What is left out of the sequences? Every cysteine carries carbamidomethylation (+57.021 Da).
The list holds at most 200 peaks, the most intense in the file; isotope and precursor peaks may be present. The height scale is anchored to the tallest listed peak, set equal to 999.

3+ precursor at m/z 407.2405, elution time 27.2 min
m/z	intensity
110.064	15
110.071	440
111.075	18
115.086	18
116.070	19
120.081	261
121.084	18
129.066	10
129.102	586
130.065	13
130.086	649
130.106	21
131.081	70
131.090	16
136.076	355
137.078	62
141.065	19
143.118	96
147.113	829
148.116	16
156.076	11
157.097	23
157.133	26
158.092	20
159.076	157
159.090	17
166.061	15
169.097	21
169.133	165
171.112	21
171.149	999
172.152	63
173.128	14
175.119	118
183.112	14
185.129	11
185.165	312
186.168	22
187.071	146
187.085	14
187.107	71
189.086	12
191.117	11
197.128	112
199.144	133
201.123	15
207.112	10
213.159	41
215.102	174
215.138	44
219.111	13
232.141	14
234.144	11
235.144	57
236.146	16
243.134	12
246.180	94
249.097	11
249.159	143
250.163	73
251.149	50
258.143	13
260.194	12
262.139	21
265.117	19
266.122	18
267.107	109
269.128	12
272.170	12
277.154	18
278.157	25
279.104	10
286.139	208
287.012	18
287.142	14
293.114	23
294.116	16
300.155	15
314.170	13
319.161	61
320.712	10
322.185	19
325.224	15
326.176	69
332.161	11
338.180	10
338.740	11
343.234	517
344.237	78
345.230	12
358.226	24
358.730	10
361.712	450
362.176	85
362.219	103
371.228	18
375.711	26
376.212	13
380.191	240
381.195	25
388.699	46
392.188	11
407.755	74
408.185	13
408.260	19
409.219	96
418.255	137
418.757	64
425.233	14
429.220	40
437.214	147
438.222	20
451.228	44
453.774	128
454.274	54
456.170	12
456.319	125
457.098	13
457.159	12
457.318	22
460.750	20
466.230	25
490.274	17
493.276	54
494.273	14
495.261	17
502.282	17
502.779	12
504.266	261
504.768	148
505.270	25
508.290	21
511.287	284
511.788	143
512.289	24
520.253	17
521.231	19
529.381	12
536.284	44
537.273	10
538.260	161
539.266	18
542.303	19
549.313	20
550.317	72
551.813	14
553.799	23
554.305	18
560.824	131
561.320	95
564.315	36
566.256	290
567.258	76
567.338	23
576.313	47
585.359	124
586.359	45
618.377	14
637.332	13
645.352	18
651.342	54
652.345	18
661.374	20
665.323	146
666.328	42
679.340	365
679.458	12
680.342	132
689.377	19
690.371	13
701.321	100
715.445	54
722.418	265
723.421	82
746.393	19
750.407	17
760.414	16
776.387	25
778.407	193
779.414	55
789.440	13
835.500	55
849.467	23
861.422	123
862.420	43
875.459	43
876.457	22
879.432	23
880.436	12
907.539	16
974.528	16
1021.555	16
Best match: VVDALHEIPVK, probability 99%
Modifications: none | Monoisotopic mass: 1218.6972 Da | Intensity explained: 58% | Cleavages seen: 10 of 10 | Species: Homo sapiens | Measured neutral mass: 1218.700 Da
Assigned peaks:
110.07: imm H
111.08: imm H isotope
129.10: y1-H2O
130.09: y1-NH3
130.11: y1-H2O isotope
131.09: y1-NH3 isotope
147.11: y1
148.12: y1 isotope
157.13: internal AL-CO
159.08: internal DA-CO
169.13: internal PV-CO
171.15: a2
172.15: a2 isotope
185.13: internal AL
187.07: internal DA
187.11: internal VD-CO
197.13: internal PV
199.14: b2
215.10: internal VD
215.14: internal EI-CO
243.13: internal EI
246.18: y2
249.10: internal HE-H2O
251.15: internal LH
267.11: internal HE
286.14: internal VDA
287.14: internal VDA isotope
300.16: internal DAL
314.17: b3
322.19: internal ALH
325.22: y3-H2O
343.23: y3
344.24: y3 isotope
361.71: y6++
380.19: internal LHE
381.20: internal LHE isotope
418.26: y7++
418.76: y7++ isotope
437.21: internal DALH
438.22: internal DALH isotope
451.23: internal ALHE
453.77: y8++
454.27: y8++ isotope
456.32: y4
457.32: y4 isotope
493.28: internal LHEI
502.28: y9-H2O++
502.78: y9-H2O++ isotope
511.29: y9++
511.79: y9++ isotope
512.29: y9++ 2nd isotope
551.81: y10-H2O++
560.82: y10++
561.32: y10++ isotope
585.36: y5
586.36: y5 isotope
722.42: y6
723.42: y6 isotope
835.50: y7
974.53: b9

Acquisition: The sample under study is from Homo sapiens. Recorded for this sample: material: urine; clinical group: healthy; extract: protein fraction (ultrafiltration retentate, digested); fraction: fraction 6; method: LC-MS/MS, Q Exactive. The peptide ions were fragmented by HCD.